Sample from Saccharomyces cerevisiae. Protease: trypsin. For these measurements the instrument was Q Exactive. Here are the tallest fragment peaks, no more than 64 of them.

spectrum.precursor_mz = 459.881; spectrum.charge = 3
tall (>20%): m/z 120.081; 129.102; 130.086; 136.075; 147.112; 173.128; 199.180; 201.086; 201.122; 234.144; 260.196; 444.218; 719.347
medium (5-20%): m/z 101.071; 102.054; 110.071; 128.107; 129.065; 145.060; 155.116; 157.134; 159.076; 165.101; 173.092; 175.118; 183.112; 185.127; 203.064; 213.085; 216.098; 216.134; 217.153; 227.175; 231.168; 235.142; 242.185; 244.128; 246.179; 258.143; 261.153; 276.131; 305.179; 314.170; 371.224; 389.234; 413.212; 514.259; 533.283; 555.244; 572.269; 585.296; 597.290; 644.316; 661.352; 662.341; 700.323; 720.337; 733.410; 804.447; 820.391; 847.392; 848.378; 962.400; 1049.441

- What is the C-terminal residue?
  Lysine, K.

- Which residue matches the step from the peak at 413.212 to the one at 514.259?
  Gap of 101.047 observed, consistent with residue mass 101.048 for threonine (T).

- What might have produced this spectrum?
  LSGASDFDATHEK (prob. 0.99)

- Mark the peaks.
  129.102 -> y1-H2O+; 147.112 -> y1+; 120.081 -> Imm-F; 173.128 -> a2+; 130.086 -> y1-NH3+; 201.122 -> b2+; 110.071 -> Imm-H; 700.323 -> y6+; 847.392 -> y7+; 585.296 -> y5+; 216.098 -> int(SGA); 514.259 -> y4+; 413.212 -> y3+; 1049.441 -> y9+; 183.112 -> b2-H2O+; 258.143 -> b3+; 102.054 -> Imm-E

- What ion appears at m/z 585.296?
  m/z 585.296 is labelled y5+, which refers to the last 5 residues (ATHEK), charge 1+.

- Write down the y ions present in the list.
  y1, y3, y4, y5, y6, y7 and y9.

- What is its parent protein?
  Bud site selection protein 3 (BUD3, P25558), residues 762 to 774.

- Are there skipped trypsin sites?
  No site was missed.